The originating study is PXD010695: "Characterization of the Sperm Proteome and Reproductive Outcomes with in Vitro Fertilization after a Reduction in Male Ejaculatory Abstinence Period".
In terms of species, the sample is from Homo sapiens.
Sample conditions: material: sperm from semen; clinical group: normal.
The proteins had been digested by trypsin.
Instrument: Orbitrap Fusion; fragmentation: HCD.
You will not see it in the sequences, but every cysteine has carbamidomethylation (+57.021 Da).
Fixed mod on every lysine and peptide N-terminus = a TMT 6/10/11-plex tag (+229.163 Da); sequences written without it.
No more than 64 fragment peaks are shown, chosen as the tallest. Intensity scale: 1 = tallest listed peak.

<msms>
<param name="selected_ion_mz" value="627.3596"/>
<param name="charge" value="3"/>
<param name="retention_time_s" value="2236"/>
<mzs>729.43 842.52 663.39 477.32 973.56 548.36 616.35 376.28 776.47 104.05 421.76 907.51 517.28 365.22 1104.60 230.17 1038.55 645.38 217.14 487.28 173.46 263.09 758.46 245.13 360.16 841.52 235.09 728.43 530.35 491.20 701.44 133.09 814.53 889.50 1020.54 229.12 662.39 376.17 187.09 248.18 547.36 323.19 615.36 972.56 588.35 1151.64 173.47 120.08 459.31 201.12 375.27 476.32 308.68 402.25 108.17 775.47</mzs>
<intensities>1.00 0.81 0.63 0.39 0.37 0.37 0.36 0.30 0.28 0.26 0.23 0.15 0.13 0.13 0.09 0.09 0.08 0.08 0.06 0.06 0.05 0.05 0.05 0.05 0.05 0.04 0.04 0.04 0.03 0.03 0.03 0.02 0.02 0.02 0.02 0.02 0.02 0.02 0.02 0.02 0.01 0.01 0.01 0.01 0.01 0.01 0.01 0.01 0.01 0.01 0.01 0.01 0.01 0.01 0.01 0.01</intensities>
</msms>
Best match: TADVIIMMLDATK
Confidence in the match: 0.99
Chemical formula: C77[13C]8H148N16[15N]2O24S2
Theoretical neutral mass: 1879.0564 Da
Error: +0.3 ppm
Intensity explained: 89%
Backbone bonds with an ion: 11 of 12
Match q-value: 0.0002
From protein: Developmentally-regulated GTP-binding protein 2 (DRG2, P55039)
Taxon: Homo sapiens
Measured neutral mass: 1879.057 Da
Residues the ladder does not order: T1-A2
Marked peaks:
104.05 → M immonium
201.12 → int. LD-CO
217.14 → int. IM-CO
229.12 → int. LD
230.17 → tag ion
235.09 → int. MM-CO
245.13 → int. IM
263.09 → int. MM
323.19 → y4-H2O^2
360.16 → int. MLD
376.17 → int. IMM
376.28 → y1
402.25 → b2
459.31 → y2-H2O
477.32 → y2
491.20 → int. MMLD
517.28 → b3
530.35 → y3-H2O
548.36 → y3
588.35 → a4
616.35 → b4
645.38 → y4-H2O
663.39 → y4
701.44 → a5
729.43 → b5
758.46 → y5-H2O
776.47 → y5
814.53 → a6
842.52 → b6
889.50 → y6-H2O
907.51 → y6
973.56 → b7
1020.54 → y7-H2O
1038.55 → y7
1104.60 → b8
1151.64 → y8